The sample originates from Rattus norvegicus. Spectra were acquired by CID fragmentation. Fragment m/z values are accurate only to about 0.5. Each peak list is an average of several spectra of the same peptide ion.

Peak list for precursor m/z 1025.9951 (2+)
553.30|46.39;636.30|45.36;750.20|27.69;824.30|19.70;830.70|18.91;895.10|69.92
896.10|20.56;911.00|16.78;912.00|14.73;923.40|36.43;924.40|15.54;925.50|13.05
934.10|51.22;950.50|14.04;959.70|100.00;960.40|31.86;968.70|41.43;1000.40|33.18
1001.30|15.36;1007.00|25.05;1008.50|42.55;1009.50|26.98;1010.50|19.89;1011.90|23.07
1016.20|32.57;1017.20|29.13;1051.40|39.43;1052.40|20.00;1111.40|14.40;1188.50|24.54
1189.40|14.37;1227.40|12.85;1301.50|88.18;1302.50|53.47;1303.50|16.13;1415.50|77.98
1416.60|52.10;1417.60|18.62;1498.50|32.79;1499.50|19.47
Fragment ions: 636.30 is y5 | 750.20 is y6 +N | 1000.40 is y8 +HI | 1227.40 is y10 +VQ | 1498.50 is y13 +ASI | 934.10 is y16++ +RPD | 553.30 is b5 | 824.30 is b8 +ASI | 923.40 is b9 +V | 1051.40 is b10 +Q | 1188.50 is b11 +H | 1301.50 is b12 +I | 1415.50 is b13 +N | 895.10 is b16++ +PFE | 959.70 is b17++ +E | 1111.40 is y9-NH3 | 924.40 is b9 iso1 | 1001.30 is y8 iso1 | 1052.40 is b10 iso1 | 1189.40 is b11 iso1 | 1302.50 is b12 iso1 | 1416.60 is b13 iso1 | 1499.50 is y13 iso1
Best match: SPRPDASIVQHINPFEED, confident
PTMs: none
Chemical formula: C89H135N25O31
Intensity explained: 69%
Bond coverage: 10 of 17
Residues the ladder does not order: S1-P2, R3-D5, A6-I8, P14-E16